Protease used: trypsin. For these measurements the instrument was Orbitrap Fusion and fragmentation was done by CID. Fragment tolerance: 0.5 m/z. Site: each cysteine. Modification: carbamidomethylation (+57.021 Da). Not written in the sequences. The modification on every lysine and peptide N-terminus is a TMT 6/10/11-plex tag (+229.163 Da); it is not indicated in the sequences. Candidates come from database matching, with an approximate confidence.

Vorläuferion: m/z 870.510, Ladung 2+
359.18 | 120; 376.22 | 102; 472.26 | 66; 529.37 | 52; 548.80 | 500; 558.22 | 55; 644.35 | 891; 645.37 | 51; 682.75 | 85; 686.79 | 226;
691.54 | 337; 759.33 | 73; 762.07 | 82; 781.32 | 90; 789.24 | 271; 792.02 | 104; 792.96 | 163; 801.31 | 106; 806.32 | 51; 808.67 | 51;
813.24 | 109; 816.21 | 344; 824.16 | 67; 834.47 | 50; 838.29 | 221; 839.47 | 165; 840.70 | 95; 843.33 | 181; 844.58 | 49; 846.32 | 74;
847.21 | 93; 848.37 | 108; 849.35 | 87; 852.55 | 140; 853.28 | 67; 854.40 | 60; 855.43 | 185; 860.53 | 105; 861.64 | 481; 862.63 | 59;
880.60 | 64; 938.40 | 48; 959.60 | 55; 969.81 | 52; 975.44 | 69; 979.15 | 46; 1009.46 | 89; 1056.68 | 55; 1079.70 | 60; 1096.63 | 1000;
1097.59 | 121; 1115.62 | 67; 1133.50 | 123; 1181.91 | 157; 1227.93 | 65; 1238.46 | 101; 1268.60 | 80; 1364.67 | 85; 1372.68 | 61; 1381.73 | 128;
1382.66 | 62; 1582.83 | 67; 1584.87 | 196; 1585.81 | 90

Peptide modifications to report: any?
Nope.

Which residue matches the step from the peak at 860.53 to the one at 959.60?
The spacing comes out at 99.07. That corresponds to valine (V), residue mass 99.07.

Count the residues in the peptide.
Number of residues: 11.

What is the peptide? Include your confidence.
ELGDHVTNLRK (99%)

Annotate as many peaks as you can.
{"b1+": 359.18, "y1+": 376.22, "b2+": 472.26, "b3+": 529.37, "y7++": 548.80, "b4+": 644.35, "y10++": 691.54, "b5+": 781.32, "y5+": 860.53, "precursor-H2O++": 861.64, "b6+": 880.60, "y6+": 959.60, "y7-NH3+": 1079.70, "y7+": 1096.63, "y7+ isotope": 1097.59, "y9+": 1268.60, "b10+": 1364.67, "y10+": 1381.73, "y10+ isotope": 1382.66}

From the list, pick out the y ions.
y1, y5, y6, y7, y9 and y10.